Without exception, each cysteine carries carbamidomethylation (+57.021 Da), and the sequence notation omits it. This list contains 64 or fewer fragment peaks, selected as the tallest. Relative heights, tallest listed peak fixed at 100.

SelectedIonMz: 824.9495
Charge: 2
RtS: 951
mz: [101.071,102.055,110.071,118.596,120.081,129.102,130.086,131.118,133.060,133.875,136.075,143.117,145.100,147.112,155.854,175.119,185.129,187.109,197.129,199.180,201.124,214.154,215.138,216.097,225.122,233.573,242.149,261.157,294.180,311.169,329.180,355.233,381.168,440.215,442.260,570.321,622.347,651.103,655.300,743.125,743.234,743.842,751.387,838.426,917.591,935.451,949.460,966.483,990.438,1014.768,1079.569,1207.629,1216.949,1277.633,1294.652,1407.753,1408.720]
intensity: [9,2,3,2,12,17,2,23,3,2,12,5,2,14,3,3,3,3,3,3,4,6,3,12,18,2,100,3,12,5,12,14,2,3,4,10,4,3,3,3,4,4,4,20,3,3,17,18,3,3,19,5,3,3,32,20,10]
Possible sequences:
  IQISQIQSENTIFK: 99%
PTMs: none | Chemical formula: C73H121N19O24 | Theoretical neutral mass: 1647.8832 Da | Matched intensity: 77% | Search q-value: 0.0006 | From protein: Nucleoprotein TPR/MLP1-2 domain-containing protein (DDB_G0288073, Q54JG6) | Taxon: Dictyostelium discoideum | Precursor neutral mass: 1647.884 Da
Fragment annotation:
- immonium Q, 101.071
- immonium E, 102.055
- immonium F, 120.081
- y1-H2O, 129.102
- y1-NH3, 130.086
- y1, 147.112
- int TI-H2O, 197.129
- int IS, 201.124
- a2, 214.154
- int TI, 215.138
- int SQ, 216.097
- b2-NH3, 225.122
- b2, 242.149
- int IF, 261.157
- y2, 294.180
- int QIS-H2O, 311.169
- int QIS, 329.180
- b3, 355.233
- b4, 442.260
- b5, 570.321
- y5, 622.347
- y6, 751.387
- y7, 838.426
- y8-NH3, 949.460
- y8, 966.483
- y9, 1079.569
- y10, 1207.629
- y11-NH3, 1277.633
- y11, 1294.652
- y12, 1407.753

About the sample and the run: The study covers Dictyostelium discoideum and Salmonella enterica subsp. enterica serovar Typhimurium str. 14028S. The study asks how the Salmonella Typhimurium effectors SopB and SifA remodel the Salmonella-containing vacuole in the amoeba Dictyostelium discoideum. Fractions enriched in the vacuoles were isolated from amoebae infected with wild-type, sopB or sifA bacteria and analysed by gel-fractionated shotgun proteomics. Experimental condition: fraction: gel slice 2. The digestion used trypsin. Instrument = Q Exactive; fragmentation = HCD.